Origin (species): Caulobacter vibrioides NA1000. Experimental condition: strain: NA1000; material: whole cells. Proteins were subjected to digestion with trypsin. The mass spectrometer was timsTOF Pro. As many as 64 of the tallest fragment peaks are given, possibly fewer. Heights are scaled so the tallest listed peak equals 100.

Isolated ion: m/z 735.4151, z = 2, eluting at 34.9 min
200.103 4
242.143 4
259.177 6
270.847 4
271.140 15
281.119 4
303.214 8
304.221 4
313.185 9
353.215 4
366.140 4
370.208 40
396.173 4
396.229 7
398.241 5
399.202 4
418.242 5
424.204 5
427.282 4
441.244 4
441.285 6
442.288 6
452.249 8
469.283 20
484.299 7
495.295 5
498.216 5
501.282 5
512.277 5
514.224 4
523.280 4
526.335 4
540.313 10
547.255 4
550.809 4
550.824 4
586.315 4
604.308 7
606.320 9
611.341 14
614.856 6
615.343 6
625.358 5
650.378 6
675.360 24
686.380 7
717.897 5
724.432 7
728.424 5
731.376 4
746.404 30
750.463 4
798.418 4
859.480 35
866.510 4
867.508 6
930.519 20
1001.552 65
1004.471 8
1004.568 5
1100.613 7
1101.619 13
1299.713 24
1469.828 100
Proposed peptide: VAAQVAALAAWDRK
Assignment confidence: 99%
Elemental formula: C66H108N20O18
Monoisotopic mass: 1468.8150 Da
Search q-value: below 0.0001
Protein match: Chitooligosaccharide deacetylase (CCNA_01180, A0A0H3C7H9)
Position in protein: 523-536
Precursor neutral mass: 1468.816 Da
Order not fixed by the main ion series: V1-A2, A3-Q4, R13-K14
Peak identities:
1469.828: precursor+
1001.552: y9+
370.208: b4+
859.480: y7+
746.404: y6+
1299.713: y12+
675.360: y5+
469.283: b5+
930.519: y8+
271.140: internal AAQ
611.341: b7+
540.313: b6+
606.320: y11-NH3++
452.249: b5-NH3+
303.214: y2+
724.432: b8+
1100.613: y10+
441.285: a5+
501.282: y9++
418.242: y3+
550.809: y10++
523.280: b6-NH3+
200.103: internal AQ
586.315: y4-H2O+
866.510: b10+